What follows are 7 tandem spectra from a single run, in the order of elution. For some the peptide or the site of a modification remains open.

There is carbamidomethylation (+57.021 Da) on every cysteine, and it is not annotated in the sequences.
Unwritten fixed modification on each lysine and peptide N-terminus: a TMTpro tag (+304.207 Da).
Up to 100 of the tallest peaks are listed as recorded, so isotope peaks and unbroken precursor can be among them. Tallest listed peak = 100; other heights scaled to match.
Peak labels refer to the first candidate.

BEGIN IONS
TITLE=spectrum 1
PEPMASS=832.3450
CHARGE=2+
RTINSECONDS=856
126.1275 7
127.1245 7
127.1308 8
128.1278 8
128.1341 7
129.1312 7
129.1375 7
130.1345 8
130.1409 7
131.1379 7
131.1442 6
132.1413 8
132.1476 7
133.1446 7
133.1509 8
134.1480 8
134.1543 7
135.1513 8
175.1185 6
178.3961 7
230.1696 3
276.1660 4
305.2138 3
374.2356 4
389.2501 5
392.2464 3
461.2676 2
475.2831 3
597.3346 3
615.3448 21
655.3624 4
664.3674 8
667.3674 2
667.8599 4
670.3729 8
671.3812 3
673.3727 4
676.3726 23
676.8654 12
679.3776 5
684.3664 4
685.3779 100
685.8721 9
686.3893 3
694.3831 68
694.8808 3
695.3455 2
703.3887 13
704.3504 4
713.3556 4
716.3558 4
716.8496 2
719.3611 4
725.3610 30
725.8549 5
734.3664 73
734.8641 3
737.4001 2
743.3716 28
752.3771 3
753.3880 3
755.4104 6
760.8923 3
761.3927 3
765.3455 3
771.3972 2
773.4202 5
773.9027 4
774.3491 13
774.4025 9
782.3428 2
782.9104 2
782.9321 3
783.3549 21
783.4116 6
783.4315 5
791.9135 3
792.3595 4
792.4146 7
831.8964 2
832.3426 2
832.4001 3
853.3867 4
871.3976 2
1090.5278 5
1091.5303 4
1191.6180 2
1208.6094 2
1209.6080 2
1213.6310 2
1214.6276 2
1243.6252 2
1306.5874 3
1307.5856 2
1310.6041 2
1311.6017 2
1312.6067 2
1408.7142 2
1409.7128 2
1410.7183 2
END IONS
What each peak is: [(175.1185, "y1 +R"), (276.1660, "y2 +T"), (389.2501, "y3 +L"), (615.3448, "y5 +PE"), (782.3428, "y6 +S(ph)"), (392.2464, "b1 +S"), (597.3346, "y5-H2O"), (684.3664, "y6-H3PO4"), (461.2676, "b2-H3PO4"), (783.3549, "precursor-H3PO4 2+"), (832.3426, "precursor 2+"), (305.2138, "tag ion"), (126.1275, "reporter ion"), (127.1245, "reporter ion"), (127.1308, "reporter ion"), (128.1278, "reporter ion"), (128.1341, "reporter ion"), (129.1312, "reporter ion"), (129.1375, "reporter ion"), (130.1345, "reporter ion"), (130.1409, "reporter ion"), (131.1379, "reporter ion"), (131.1442, "reporter ion"), (132.1413, "reporter ion"), (132.1476, "reporter ion"), (133.1446, "reporter ion"), (133.1509, "reporter ion"), (134.1480, "reporter ion"), (134.1543, "reporter ion"), (135.1513, "reporter ion")]
ID: SS(ph)RS(ph)S(ph)PELTR, low or S(ph)SRS(ph)S(ph)PELTR, very low
Same sequence; the site is what is uncertain.
Protein's organism: Homo sapiens

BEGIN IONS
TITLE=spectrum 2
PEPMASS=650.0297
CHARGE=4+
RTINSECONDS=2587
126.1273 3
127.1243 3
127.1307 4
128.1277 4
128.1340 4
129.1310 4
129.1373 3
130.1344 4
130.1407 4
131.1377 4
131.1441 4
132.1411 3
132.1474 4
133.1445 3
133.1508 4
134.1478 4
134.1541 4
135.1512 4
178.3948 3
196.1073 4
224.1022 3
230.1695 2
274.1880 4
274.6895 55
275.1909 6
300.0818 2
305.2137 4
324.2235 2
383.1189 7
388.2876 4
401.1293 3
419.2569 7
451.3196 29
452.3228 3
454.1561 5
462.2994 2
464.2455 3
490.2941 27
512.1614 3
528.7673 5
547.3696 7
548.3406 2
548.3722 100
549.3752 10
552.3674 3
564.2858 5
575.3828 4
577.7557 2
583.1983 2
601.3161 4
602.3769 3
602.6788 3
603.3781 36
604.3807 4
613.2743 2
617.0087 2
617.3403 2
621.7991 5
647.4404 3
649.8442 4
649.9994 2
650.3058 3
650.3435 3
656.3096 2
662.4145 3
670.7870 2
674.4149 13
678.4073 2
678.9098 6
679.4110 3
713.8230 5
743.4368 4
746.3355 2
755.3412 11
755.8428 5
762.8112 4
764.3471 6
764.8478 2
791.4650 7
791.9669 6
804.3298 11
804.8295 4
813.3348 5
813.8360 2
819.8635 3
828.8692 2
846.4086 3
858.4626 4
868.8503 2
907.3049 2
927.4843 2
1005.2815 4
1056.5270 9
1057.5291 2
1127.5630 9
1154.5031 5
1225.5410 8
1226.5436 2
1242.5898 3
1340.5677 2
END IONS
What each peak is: [(451.3196, "y1 +K"), (548.3722, "y2 +P"), (274.6895, "y2 2+"), (647.4404, "y3 +V"), (324.2235, "y3 2+"), (419.2569, "b1 +N"), (490.2941, "b2 +A"), (603.3781, "b3 +I"), (674.4149, "b4 +A"), (743.4368, "b5-H3PO4"), (858.4626, "b6-H3PO4"), (1154.5031, "b8-H3PO4"), (1225.5410, "b9-H3PO4"), (1340.5677, "b10-H3PO4"), (462.2994, "a2"), (575.3828, "a3"), (305.2137, "tag ion"), (126.1273, "reporter ion"), (127.1243, "reporter ion"), (127.1307, "reporter ion"), (128.1277, "reporter ion"), (128.1340, "reporter ion"), (129.1310, "reporter ion"), (129.1373, "reporter ion"), (130.1344, "reporter ion"), (130.1407, "reporter ion"), (131.1377, "reporter ion"), (131.1441, "reporter ion"), (132.1411, "reporter ion"), (132.1474, "reporter ion"), (133.1445, "reporter ion"), (133.1508, "reporter ion"), (134.1478, "reporter ion"), (134.1541, "reporter ion"), (135.1512, "reporter ion"), (275.1909, "y2 2+ M+1"), (452.3228, "y1 M+1"), (549.3752, "y2 M+1"), (604.3807, "b3 M+1"), (1226.5436, "b9-H3PO4 M+1")]
ID: NAIAS(ph)DS(ph)EADS(ph)DTEVPK, low or NAIAS(ph)DS(ph)EADSDT(ph)EVPK, low
Same sequence; the site is what is uncertain.
Protein's organism: Homo sapiens

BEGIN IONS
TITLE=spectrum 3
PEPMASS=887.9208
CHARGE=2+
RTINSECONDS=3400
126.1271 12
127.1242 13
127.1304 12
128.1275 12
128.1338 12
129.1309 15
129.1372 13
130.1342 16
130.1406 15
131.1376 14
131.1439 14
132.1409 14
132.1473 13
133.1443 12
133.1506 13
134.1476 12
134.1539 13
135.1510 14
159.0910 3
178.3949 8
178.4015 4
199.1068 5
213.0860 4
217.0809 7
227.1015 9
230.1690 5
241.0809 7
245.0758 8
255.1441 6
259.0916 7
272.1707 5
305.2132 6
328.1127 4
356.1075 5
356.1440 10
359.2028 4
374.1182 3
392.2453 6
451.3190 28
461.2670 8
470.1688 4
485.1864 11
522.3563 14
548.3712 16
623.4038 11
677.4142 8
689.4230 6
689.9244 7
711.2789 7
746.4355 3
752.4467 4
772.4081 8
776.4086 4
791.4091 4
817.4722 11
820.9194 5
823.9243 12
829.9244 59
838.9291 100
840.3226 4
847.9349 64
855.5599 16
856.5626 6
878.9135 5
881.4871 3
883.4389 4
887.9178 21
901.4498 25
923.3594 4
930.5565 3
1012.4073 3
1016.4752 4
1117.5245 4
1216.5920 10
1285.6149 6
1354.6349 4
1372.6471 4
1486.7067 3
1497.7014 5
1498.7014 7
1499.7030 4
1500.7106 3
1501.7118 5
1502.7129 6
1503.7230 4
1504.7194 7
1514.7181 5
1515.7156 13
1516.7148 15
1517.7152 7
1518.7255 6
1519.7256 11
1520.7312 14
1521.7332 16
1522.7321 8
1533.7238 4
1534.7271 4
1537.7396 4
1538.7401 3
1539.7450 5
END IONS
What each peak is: [(272.1707, "y2 +PR"), (359.2028, "y3 +S"), (772.4081, "y6 +NWL"), (901.4498, "y7 +E"), (1016.4752, "y8 +D"), (1117.5245, "y9 +T"), (1216.5920, "y10 +V"), (392.2453, "b1 +S"), (255.1441, "y2-NH3"), (883.4389, "y7-H2O"), (1285.6149, "y11-H3PO4"), (461.2670, "b2-H3PO4"), (776.4086, "b5-H3PO4"), (838.9291, "precursor-H3PO4 2+"), (878.9135, "precursor-H2O 2+"), (887.9178, "precursor 2+"), (159.0910, "Imm-W"), (305.2132, "tag ion"), (126.1271, "reporter ion"), (127.1242, "reporter ion"), (127.1304, "reporter ion"), (128.1275, "reporter ion"), (128.1338, "reporter ion"), (129.1309, "reporter ion"), (129.1372, "reporter ion"), (130.1342, "reporter ion"), (130.1406, "reporter ion"), (131.1376, "reporter ion"), (131.1439, "reporter ion"), (132.1409, "reporter ion"), (132.1473, "reporter ion"), (133.1443, "reporter ion"), (133.1506, "reporter ion"), (134.1476, "reporter ion"), (134.1539, "reporter ion"), (135.1510, "reporter ion")]
ID: SS(ph)VTDENWLSPR, very high
PTMs: phosphorylation on S2 | Monoisotopic mass: 1773.8259 Da | Error: +0.6 ppm | Intensity explained: 45% | Backbone bonds with an ion: 8 of 11 | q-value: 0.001 | Protein's organism: Homo sapiens

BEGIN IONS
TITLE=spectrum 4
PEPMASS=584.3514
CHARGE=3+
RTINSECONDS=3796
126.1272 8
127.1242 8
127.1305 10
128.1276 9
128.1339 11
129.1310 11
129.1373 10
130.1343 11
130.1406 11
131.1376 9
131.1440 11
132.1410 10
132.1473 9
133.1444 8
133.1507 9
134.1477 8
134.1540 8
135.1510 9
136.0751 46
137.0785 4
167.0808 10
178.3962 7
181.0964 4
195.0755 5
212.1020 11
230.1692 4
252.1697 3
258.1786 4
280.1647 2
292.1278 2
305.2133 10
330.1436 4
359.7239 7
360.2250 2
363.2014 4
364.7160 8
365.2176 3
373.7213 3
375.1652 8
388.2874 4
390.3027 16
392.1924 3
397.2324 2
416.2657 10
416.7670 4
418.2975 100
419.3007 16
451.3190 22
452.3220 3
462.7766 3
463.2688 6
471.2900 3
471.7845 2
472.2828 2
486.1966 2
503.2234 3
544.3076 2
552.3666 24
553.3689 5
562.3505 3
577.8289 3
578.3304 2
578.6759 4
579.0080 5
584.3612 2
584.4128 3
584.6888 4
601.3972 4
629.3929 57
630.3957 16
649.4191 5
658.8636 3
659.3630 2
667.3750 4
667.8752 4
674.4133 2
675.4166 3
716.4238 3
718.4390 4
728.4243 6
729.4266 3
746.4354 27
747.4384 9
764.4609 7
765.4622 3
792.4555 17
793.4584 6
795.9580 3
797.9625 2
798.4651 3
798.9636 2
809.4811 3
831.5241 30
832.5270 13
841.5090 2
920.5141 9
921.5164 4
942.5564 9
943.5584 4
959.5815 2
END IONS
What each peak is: [(451.3190, "y1 +K"), (552.3666, "y2 +T"), (649.4191, "y3 +P"), (718.4390, "y4 +S(-h2o)"), (359.7239, "y4 2+"), (831.5241, "y5 +L"), (416.2657, "y5 2+"), (959.5815, "y6 +Q"), (667.3750, "y9 2+ +PNY"), (418.2975, "b1 +I"), (629.3929, "b3 +PN"), (792.4555, "b4 +Y"), (920.5141, "b5 +Q"), (942.5564, "y6-NH3"), (471.2900, "y6-H2O 2+"), (471.7845, "y6-NH3 2+"), (658.8636, "y9-NH3 2+"), (390.3027, "a1"), (601.3972, "a3"), (764.4609, "a4"), (578.6759, "precursor-NH3 3+"), (167.0808, "int S(-h2o)P"), (212.1020, "int PN"), (280.1647, "int LS(-h2o)P"), (292.1278, "int YQ"), (375.1652, "int PNY"), (503.2234, "int PNYQ"), (136.0751, "Imm-Y"), (305.2133, "tag ion"), (126.1272, "reporter ion"), (127.1242, "reporter ion"), (127.1305, "reporter ion"), (128.1276, "reporter ion"), (128.1339, "reporter ion"), (129.1310, "reporter ion"), (129.1373, "reporter ion"), (130.1343, "reporter ion"), (130.1406, "reporter ion"), (131.1376, "reporter ion"), (131.1440, "reporter ion"), (132.1410, "reporter ion"), (132.1473, "reporter ion"), (133.1444, "reporter ion"), (133.1507, "reporter ion"), (134.1477, "reporter ion"), (134.1540, "reporter ion"), (135.1510, "reporter ion"), (137.0785, "Imm-Y M+1"), (360.2250, "y4 2+ M+1"), (416.7670, "y5 2+ M+1"), (419.3007, "b1 M+1"), (452.3220, "y1 M+1"), (472.2828, "y6-NH3 2+ M+1"), (553.3689, "y2 M+1"), (579.0080, "precursor-NH3 3+ M+1"), (630.3957, "b3 M+1"), (659.3630, "y9-NH3 2+ M+1"), (667.8752, "y9 2+ M+1"), (765.4622, "a4 M+1"), (793.4584, "b4 M+1"), (832.5270, "y5 M+1"), (921.5164, "b5 M+1"), (943.5584, "y6-NH3 M+1")]
ID: IPNYQLS(-h2o)PTK, high
PTMs: dehydration on S7 | Monoisotopic mass: 1750.0275 Da | Error: +2.8 ppm | Intensity explained: 81% | Backbone bonds with an ion: 8 of 9 | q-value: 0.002 | Protein's organism: Homo sapiens

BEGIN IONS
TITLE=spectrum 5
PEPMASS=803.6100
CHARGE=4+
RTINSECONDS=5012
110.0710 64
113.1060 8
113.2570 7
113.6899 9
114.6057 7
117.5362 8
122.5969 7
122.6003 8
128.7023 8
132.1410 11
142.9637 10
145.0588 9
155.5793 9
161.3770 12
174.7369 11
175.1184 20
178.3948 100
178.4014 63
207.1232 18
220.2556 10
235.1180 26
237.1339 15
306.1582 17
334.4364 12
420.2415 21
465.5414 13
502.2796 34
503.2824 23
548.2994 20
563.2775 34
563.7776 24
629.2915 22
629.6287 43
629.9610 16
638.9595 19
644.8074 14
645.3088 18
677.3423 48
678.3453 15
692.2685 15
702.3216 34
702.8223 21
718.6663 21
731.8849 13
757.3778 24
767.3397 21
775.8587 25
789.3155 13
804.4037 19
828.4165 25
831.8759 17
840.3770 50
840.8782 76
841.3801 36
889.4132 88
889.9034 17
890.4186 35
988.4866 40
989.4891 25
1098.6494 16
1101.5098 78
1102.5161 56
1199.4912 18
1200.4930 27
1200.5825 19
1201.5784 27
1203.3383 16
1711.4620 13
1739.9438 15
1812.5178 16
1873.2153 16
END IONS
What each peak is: [(175.1184, "y1 +R"), (306.1582, "y2 +M"), (502.2796, "y4 +PV"), (1199.4912, "y10"), (420.2415, "b1 +D"), (548.2994, "b2 +Q"), (677.3423, "b3 +E"), (889.4132, "b5 +PD"), (988.4866, "b6 +V"), (563.2775, "b7 2+ +H"), (644.8074, "b8 2+ +Y"), (702.3216, "b9 2+ +D"), (775.8587, "b10 2+ +F"), (840.3770, "b11 2+ +E"), (828.4165, "y7-H2O"), (1101.5098, "y10-H3PO4"), (1200.5825, "y11-H3PO4"), (767.3397, "b10-NH3 2+"), (207.1232, "int PH-CO"), (235.1180, "int PH"), (237.1339, "int VH"), (110.0710, "Imm-H"), (132.1410, "reporter ion"), (503.2824, "y4 M+1"), (563.7776, "b7 2+ M+1"), (645.3088, "b8 2+ M+1"), (678.3453, "b3 M+1"), (702.8223, "b9 2+ M+1"), (840.8782, "b11 2+ M+1"), (841.3801, "b11 2+ M+2"), (890.4186, "b5 M+1"), (989.4891, "b6 M+1"), (1102.5161, "y10-H3PO4 M+1"), (1200.4930, "y10 M+1"), (1201.5784, "y11-H3PO4 M+1")]
ID: DQEPDVHYDFEPHVS(ph)AN(deam)AWSPVMR, high
PTMs: phosphorylation on S15 and deamidation on N17 | Monoisotopic mass: 3210.4079 Da | Error: +0.9 ppm | Intensity explained: 64% | Backbone bonds with an ion: 14 of 23 | Protein's organism: Homo sapiens

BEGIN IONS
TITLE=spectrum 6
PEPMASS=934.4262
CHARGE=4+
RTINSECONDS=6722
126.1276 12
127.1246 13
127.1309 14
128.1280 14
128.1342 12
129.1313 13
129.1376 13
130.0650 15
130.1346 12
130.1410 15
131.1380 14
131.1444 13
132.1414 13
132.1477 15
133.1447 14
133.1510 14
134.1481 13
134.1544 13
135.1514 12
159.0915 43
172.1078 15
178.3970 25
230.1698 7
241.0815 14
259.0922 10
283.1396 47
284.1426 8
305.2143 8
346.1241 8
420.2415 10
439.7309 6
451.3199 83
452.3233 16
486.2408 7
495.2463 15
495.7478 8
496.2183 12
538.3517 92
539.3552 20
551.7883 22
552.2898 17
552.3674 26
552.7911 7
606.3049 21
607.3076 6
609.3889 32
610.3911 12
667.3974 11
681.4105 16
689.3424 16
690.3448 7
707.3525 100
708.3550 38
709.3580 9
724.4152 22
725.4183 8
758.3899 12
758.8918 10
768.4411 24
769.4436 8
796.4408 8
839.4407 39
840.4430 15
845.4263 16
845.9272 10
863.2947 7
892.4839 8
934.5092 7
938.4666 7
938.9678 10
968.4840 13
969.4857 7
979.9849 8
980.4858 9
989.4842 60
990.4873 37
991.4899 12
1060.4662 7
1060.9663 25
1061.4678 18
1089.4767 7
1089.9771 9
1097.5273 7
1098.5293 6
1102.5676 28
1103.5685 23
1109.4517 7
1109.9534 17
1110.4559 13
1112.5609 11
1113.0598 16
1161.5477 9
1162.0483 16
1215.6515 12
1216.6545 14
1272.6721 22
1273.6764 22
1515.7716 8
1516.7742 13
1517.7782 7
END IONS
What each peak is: [(451.3199, "y1 +K"), (538.3517, "y2 +S"), (609.3889, "y3 +A"), (724.4152, "y4 +D"), (839.4407, "y5 +D"), (968.4840, "y6 +E"), (1097.5273, "y7 +E"), (1109.4517, "y16 2+"), (420.2415, "b1 +D"), (606.3049, "b3 +GE"), (707.3525, "b4 +T"), (989.4842, "b7 +PGQ"), (1102.5676, "b8 +I"), (1215.6515, "b9 +L"), (1272.6721, "b10 +G"), (1515.7716, "b12 +WG"), (1060.4662, "y16-H3PO4 2+"), (689.3424, "b4-H2O"), (241.0815, "int EE-H2O"), (259.0922, "int EE"), (283.1396, "int PGQ"), (496.2183, "int PPWD"), (159.0915, "Imm-W"), (305.2143, "tag ion"), (126.1276, "reporter ion"), (127.1246, "reporter ion"), (127.1309, "reporter ion"), (128.1280, "reporter ion"), (128.1342, "reporter ion"), (129.1313, "reporter ion"), (129.1376, "reporter ion"), (130.1346, "reporter ion"), (130.1410, "reporter ion"), (131.1380, "reporter ion"), (131.1444, "reporter ion"), (132.1414, "reporter ion"), (132.1477, "reporter ion"), (133.1447, "reporter ion"), (133.1510, "reporter ion"), (134.1481, "reporter ion"), (134.1544, "reporter ion"), (135.1514, "reporter ion"), (284.1426, "int PGQ M+1"), (452.3233, "y1 M+1"), (539.3552, "y2 M+1"), (607.3076, "b3 M+1"), (610.3911, "y3 M+1"), (690.3448, "b4-H2O M+1"), (708.3550, "b4 M+1"), (709.3580, "b4 M+2"), (725.4183, "y4 M+1"), (840.4430, "y5 M+1"), (969.4857, "y6 M+1"), (990.4873, "b7 M+1"), (991.4899, "b7 M+2"), (1060.9663, "y16-H3PO4 2+ M+1"), (1061.4678, "y16-H3PO4 2+ M+2"), (1098.5293, "y7 M+1"), (1103.5685, "b8 M+1"), (1109.9534, "y16 2+ M+1"), (1110.4559, "y16 2+ M+2"), (1216.6545, "b9 M+1"), (1273.6764, "b10 M+1"), (1516.7742, "b12 M+1"), (1517.7782, "b12 M+2")]
ID: DGETPGQILGWGPPWDS(ph)AEEEEEDDASK as its M+2 isotope, very high
PTMs: phosphorylation on S17 | Monoisotopic mass: 3731.6649 Da | Intensity explained: 76% | Backbone bonds with an ion: 15 of 27 | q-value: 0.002 | Protein's organism: Homo sapiens

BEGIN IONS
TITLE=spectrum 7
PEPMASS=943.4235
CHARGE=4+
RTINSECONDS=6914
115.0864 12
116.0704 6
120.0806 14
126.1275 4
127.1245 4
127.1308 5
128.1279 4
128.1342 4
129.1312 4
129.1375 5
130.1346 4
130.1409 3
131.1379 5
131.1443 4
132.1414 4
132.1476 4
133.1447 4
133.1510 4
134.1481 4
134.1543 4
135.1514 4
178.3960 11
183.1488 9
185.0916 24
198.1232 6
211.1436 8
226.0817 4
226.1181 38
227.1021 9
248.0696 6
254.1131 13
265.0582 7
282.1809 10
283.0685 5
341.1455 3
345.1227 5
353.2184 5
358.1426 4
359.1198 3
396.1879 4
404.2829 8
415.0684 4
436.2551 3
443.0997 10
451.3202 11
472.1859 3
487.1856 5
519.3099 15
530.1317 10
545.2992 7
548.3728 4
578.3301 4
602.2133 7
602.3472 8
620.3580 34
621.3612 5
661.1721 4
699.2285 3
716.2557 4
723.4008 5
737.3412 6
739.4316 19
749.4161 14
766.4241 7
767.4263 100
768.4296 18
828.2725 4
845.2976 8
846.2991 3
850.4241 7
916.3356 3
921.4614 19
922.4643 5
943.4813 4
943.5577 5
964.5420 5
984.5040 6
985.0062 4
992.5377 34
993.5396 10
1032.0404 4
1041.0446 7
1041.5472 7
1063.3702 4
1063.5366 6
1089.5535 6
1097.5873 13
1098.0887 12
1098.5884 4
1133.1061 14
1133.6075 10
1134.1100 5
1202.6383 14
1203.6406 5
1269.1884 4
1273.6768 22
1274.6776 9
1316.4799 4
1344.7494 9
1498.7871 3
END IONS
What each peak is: [(116.0704, "y1 +P"), (283.0685, "y2 +S(ph)"), (443.0997, "y3 +C"), (530.1317, "y4 +S"), (661.1721, "y5 +M"), (404.2829, "b1 +V"), (519.3099, "b2 +D"), (620.3580, "b3 +T"), (767.4263, "b4 +F"), (992.5377, "b6 +PQ"), (1344.7494, "b10"), (984.5040, "b15 2+"), (1041.0446, "b16 2+ +L"), (1097.5873, "b17 2+ +L"), (1133.1061, "b18 2+ +A"), (185.0916, "y2-H3PO4"), (265.0582, "y2-H2O"), (345.1227, "y3-H3PO4"), (602.3472, "b3-H2O"), (749.4161, "b4-H2O"), (1032.0404, "b16-H2O 2+"), (739.4316, "a4"), (964.5420, "a6"), (183.1488, "int PL-CO"), (198.1232, "int PQ-CO"), (211.1436, "int PL"), (226.1181, "int PQ"), (227.1021, "int PE"), (248.0696, "int SC"), (282.1809, "int PLA"), (353.2184, "int PLAA"), (358.1426, "int PEM"), (359.1198, "int EDN"), (415.0684, "int SCS(ph)"), (436.2551, "int PQPL"), (487.1856, "int PEME"), (578.3301, "int PQPLAA"), (602.2133, "int PEMED"), (716.2557, "int PEMEDN"), (737.3412, "int PQCHTL"), (120.0806, "Imm-F"), (126.1275, "reporter ion"), (127.1245, "reporter ion"), (127.1308, "reporter ion"), (128.1279, "reporter ion"), (128.1342, "reporter ion"), (129.1312, "reporter ion"), (129.1375, "reporter ion"), (130.1346, "reporter ion"), (130.1409, "reporter ion"), (131.1379, "reporter ion"), (131.1443, "reporter ion"), (132.1414, "reporter ion"), (132.1476, "reporter ion"), (133.1447, "reporter ion"), (133.1510, "reporter ion"), (134.1481, "reporter ion"), (134.1543, "reporter ion"), (135.1514, "reporter ion"), (621.3612, "b3 M+1"), (768.4296, "b4 M+1"), (985.0062, "b15 2+ M+1"), (993.5396, "b6 M+1"), (1041.5472, "b16 2+ M+1"), (1098.0887, "b17 2+ M+1"), (1098.5884, "b17 2+ M+2"), (1133.6075, "b18 2+ M+1"), (1134.1100, "b18 2+ M+2")]
ID: VDTFPQPLAAPQCHTLLAPEMEDNEMSCS(ph)P as its M+1 isotope, very high
PTMs: phosphorylation on S29 | Monoisotopic mass: 3768.6506 Da | Intensity explained: 75% | Backbone bonds with an ion: 15 of 29 | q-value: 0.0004 | Protein's organism: Homo sapiens

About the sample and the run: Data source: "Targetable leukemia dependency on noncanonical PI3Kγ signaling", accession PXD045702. In terms of species, the sample is from Homo sapiens. Peptides were produced with trypsin as the protease. Recorded with HCD fragmentation (instrument: Orbitrap Fusion Lumos).